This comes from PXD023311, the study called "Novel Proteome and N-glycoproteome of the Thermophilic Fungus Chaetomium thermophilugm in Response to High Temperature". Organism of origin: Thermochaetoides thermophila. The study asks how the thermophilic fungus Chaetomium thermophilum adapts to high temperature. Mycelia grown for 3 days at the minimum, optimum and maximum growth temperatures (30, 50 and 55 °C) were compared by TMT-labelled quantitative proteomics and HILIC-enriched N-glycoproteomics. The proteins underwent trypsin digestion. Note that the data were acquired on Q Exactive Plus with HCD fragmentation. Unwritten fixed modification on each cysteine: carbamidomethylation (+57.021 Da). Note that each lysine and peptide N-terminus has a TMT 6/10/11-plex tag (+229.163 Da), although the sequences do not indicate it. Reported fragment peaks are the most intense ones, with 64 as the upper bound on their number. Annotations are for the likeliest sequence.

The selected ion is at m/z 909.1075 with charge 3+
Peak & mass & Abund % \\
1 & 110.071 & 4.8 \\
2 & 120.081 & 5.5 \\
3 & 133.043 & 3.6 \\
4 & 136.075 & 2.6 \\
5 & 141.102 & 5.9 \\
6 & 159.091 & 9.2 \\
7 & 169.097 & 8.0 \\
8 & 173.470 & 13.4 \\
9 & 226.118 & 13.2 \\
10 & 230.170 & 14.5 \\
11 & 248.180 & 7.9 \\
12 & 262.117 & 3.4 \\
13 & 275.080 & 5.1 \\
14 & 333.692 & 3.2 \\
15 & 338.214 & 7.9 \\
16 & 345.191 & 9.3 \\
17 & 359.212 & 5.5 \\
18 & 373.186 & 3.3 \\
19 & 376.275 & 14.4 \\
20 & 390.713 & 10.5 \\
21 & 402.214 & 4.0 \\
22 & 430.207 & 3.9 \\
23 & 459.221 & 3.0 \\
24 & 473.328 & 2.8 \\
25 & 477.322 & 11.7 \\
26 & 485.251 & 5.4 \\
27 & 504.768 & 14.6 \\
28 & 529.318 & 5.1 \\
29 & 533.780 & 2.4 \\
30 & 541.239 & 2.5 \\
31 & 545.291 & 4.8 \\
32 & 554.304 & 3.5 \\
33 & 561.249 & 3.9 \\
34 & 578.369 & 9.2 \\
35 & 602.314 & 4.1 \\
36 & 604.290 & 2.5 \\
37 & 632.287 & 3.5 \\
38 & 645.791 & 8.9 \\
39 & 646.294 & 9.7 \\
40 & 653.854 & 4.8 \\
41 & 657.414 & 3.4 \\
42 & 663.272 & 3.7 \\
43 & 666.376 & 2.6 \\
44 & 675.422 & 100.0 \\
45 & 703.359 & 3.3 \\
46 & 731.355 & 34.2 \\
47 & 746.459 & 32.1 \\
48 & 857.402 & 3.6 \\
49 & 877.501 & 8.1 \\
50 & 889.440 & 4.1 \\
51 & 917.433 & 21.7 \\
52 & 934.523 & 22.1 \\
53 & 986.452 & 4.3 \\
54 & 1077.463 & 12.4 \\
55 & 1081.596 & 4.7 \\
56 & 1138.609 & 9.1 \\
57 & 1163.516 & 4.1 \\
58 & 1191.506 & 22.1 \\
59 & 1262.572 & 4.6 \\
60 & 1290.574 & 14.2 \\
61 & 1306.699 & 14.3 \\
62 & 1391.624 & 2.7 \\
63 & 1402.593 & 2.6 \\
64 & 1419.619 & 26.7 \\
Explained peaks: 376.28 is y1 +K; 477.32 is y2 +T; 578.37 is y3 +T; 675.42 is y4 +P; 338.21 is y4^2; 746.46 is y5 +A; 877.50 is y6 +M; 934.52 is y7 +G; 1081.60 is y8 +F; 1138.61 is y9 +G; 1306.70 is y11 +PA; 653.85 is y11^2; 359.21 is b1 +E; 545.29 is b2 +W; 602.31 is b3 +G; 731.36 is b4 +E; 917.43 is b5 +W; 1077.46 is b6 +C; 1191.51 is b7 +N; 1290.57 is b8 +V; 1419.62 is b9 +E; 657.41 is y4-H2O; 1402.59 is b9-NH3; 703.36 is a4; 889.44 is a5; 1163.52 is a7; 1262.57 is a8; 1391.62 is a9; 141.10 is internal PA-CO; 169.10 is internal PA; 226.12 is internal PAG; 262.12 is internal GFG; 275.08 is internal CN; 373.19 is internal PAGF; 430.21 is internal PAGFG; 561.25 is internal PAGFGM; 120.08 is F immonium; 133.04 is C(cam) immonium; 159.09 is W immonium; 230.17 is cleaved tag
Interpretation: EWGEWCNVEPAGFGMAPTTK
Conf.: high
PTMs: only the fixed ones; Calculated monoisotopic mass: 2724.3082 Da; Cleavages seen: 18 of 19; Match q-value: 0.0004; Source protein: Glucanase (CTHT_0042000, G0SAE6); Residues: 312-331; Organism: Chaetomium thermophilum; Precursor neutral mass: 2724.301 Da; Residues whose order the peaks leave open: P10-A11